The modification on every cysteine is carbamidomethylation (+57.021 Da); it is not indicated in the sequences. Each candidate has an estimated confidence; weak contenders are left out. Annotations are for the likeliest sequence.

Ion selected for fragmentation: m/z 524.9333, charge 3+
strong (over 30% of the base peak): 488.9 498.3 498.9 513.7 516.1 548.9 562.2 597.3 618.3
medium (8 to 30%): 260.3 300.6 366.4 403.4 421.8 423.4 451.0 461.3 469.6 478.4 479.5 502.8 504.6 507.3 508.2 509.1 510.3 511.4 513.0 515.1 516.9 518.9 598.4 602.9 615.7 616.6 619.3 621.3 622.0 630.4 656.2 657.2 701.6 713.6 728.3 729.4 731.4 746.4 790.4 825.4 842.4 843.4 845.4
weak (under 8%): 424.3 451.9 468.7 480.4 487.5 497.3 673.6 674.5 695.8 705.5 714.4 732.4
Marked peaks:
510.3	y4+
597.3	y5+
728.3	y6+
842.4	y7+
421.8	y7++
478.4	y8++
403.4	b3+
618.3	b5+
731.4	b6+
366.4	b6++
845.4	b7+
423.4	b7++
488.9	b8++
598.4	y5+ iso1
619.3	b5+ iso1
729.4	y6+ iso1
732.4	b6+ iso1
843.4	y7+ iso1
Candidates, best first: {"RVFSQLNMSDFTK": 0.99}
Elemental formula: C69H109N19O21S
Precursor error: +0.9 ppm
Explained intensity: 34%
Cleavages seen: 6 of 12
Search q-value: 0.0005
Source protein: DUF1446 domain-containing protein (A0A8W8LBU8)
Position in protein: 390-402
Organism: Magallana gigas
Measured neutral mass: 1571.778 Da
Stretches of unproven order: R1-F3, S4-Q5, D10-K13

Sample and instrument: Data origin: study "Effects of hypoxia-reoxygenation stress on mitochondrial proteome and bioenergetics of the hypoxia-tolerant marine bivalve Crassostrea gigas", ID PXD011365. The sample was prepared from Magallana gigas. Proteins were proteolysed with trypsin. Fragment masses are of low resolution, good to about 0.5 m/z.